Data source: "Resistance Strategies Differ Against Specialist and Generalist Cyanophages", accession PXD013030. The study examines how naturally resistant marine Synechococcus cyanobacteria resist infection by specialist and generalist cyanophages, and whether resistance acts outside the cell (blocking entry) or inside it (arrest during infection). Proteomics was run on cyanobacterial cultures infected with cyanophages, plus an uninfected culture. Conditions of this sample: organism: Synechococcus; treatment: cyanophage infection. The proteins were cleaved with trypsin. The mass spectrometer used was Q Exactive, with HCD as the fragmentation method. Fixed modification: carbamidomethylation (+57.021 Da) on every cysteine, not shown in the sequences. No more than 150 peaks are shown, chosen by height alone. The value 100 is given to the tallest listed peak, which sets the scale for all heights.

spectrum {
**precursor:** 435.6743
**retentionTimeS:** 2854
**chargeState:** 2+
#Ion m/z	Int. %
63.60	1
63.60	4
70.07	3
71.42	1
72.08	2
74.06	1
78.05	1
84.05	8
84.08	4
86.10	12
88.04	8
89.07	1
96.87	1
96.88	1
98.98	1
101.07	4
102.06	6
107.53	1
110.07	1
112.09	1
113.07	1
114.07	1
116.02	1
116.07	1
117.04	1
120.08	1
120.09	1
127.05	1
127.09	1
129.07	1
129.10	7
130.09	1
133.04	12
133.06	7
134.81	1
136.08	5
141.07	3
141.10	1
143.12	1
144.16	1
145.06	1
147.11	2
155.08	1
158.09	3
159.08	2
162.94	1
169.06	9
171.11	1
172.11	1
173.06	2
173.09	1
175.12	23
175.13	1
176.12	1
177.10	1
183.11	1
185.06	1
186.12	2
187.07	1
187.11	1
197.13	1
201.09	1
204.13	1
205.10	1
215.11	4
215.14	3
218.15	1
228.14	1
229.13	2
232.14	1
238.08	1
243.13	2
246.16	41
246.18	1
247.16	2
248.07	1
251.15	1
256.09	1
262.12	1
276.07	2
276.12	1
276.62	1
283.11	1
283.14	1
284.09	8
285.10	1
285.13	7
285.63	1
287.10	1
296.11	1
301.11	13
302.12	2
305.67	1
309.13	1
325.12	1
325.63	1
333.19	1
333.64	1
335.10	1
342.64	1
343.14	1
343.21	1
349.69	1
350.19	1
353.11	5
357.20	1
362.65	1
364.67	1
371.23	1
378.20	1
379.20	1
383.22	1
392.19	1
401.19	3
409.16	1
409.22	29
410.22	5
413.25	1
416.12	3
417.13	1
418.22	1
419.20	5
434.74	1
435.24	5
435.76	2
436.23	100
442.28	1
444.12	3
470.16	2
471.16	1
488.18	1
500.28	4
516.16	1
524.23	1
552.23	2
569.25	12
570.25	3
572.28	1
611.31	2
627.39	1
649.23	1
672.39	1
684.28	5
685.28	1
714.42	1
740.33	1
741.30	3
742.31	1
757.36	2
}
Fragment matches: 84.05 is imm. E-H2O, 88.04 is imm. D, 102.06 is a1, 112.09 is imm. R-NH3, 133.04 is imm. C(cam), 136.08 is imm. Y, 145.06 is internal GD-CO, 158.09 is y1-NH3, 159.08 is a2, 169.06 is b2-H2O, 173.06 is internal GD, 175.12 is y1, 176.12 is y1 iso1, 187.07 is b2, 229.13 is y2-NH3, 246.16 is y2, 247.16 is y2 iso1, 248.07 is internal DC-CO, 276.07 is internal DC, 276.62 is y4-NH3²⁺, 284.09 is b3-H2O, 285.13 is y4²⁺, 285.63 is y4²⁺ iso1, 342.64 is y5²⁺, 343.14 is y5²⁺ iso1, 392.19 is y3-NH3, 409.22 is y3, 410.22 is y3 iso1, 444.12 is b4-H2O, 552.23 is y4-NH3, 569.25 is y4, 570.25 is y4 iso1, 684.28 is y5, 685.28 is y5 iso1, 741.30 is y6, 742.31 is y6 iso1
Peptide candidates:
1. EGDCYAR: 0.99
Modified residues: only the fixed ones | Molecular formula: C34H51N11O14S | Theoretical neutral mass: 869.3338 Da | Precursor error: +0.3 ppm | Share of listed intensity explained: 45% | Backbone bonds with an ion: 6 of 6 | Observed mass: 869.334 Da | Residues the ladder does not order: none